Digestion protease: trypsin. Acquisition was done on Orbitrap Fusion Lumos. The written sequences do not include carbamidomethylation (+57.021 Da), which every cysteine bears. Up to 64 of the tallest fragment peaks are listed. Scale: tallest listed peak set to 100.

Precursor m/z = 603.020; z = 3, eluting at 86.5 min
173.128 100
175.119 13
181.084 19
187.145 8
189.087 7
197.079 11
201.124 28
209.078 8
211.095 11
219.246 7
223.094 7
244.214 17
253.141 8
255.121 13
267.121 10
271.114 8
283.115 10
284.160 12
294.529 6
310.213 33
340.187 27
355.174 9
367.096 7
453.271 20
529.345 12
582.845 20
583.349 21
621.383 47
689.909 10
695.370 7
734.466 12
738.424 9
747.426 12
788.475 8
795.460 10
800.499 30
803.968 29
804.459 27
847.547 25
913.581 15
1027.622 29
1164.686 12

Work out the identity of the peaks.
m/z 175.12: y1 +R
m/z 529.35: y4 +QLL
m/z 800.50: y7 +GTL
m/z 913.58: y8 +L
m/z 1027.62: y9 +N
m/z 1164.69: y10 +H
m/z 582.85: y10++
m/z 689.91: y12++ +TL
m/z 747.43: y13++ +D
m/z 803.97: y14++ +I
m/z 201.12: b2 +SL
m/z 738.42: y13-H2O++
m/z 795.46: y14-NH3++
m/z 695.37: b13-NH3++
m/z 173.13: a2
m/z 583.35: y10++ isotope

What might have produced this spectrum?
{"SLIDTLHNLGTLQLLR": "almost certain, 99%"}

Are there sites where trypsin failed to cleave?
None.

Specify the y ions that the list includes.
y1, y4, y7, y8, y9, y10, y12, y13 and y14.